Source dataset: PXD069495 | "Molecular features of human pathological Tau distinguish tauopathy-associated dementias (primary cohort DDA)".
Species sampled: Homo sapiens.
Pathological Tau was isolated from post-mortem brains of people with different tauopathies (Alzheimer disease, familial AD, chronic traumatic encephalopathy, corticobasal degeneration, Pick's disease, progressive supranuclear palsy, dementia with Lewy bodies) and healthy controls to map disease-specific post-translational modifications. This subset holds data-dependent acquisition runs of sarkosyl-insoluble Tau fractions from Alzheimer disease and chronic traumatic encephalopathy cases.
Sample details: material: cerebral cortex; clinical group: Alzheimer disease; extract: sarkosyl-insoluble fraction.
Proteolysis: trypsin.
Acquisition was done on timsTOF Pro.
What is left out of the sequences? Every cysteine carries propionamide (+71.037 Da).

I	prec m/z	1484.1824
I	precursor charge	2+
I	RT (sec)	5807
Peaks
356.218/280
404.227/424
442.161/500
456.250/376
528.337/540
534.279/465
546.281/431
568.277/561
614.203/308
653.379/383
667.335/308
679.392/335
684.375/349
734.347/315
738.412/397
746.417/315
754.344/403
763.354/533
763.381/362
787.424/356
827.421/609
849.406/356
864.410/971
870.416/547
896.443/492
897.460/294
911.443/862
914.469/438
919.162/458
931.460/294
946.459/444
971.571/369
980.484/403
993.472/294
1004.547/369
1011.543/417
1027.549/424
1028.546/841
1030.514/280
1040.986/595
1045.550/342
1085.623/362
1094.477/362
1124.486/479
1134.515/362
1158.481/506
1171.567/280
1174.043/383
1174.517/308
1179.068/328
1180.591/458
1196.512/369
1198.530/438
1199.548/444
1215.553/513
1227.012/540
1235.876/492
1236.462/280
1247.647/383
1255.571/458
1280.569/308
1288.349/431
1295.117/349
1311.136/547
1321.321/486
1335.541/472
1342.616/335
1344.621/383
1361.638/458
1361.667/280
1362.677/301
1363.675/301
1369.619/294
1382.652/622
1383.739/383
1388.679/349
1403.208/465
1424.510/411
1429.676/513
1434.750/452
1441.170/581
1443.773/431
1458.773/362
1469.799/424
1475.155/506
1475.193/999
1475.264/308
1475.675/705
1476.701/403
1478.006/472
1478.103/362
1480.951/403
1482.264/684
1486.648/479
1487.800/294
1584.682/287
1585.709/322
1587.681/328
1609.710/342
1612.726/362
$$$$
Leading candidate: ETLNQLQSLQNSLECAMETTEEQTR - 90%
Mods: only the fixed ones | Mass error: -3.2 ppm | From protein: N-terminal EF-hand calcium-binding protein 1 (NECAB1, Q8N987) | Residues whose order the peaks leave open: E1-N4, Q5-Q7, Q10-A16, M17-E18, T20-E22, Q23-R25
Explained peaks:
ion	m/z
prec-H2O²⁺	1475.193
y(7)	864.410
prec-NH3²⁺	1475.675
b(7)	827.421
b(5)-H2O	568.277
y(6)	763.354
b(8)-H2O	896.443
y(9)	1124.486
y(21)²⁺	1255.571
b(8)	914.469
y(3)	404.227
b(9)	1027.549